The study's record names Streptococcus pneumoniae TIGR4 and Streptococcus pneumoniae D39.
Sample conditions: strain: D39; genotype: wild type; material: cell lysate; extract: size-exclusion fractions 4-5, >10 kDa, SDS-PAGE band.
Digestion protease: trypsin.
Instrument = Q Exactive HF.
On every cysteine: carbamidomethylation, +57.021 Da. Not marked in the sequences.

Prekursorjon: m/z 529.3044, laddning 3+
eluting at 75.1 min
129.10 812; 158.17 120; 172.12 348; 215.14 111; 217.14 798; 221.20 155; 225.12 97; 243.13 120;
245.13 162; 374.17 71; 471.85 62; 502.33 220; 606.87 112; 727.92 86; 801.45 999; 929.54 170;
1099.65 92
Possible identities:
1. MLELGLKPSDILTR [0.90]
Mods: none | Formula: C70H124N18O21S | Calculated monoisotopic mass: 1584.8909 Da | Precursor mass error: +0.3 ppm | Explained intensity: 60% | Bonds covered: 6 of 13 | Neutral mass: 1584.891 Da
Fragment matches:
int. LT 215.14
a2 217.14
b2 245.13
b3 374.17
y4 502.33
y11²⁺ 606.87
y7 801.45
y8 929.54
y10 1099.65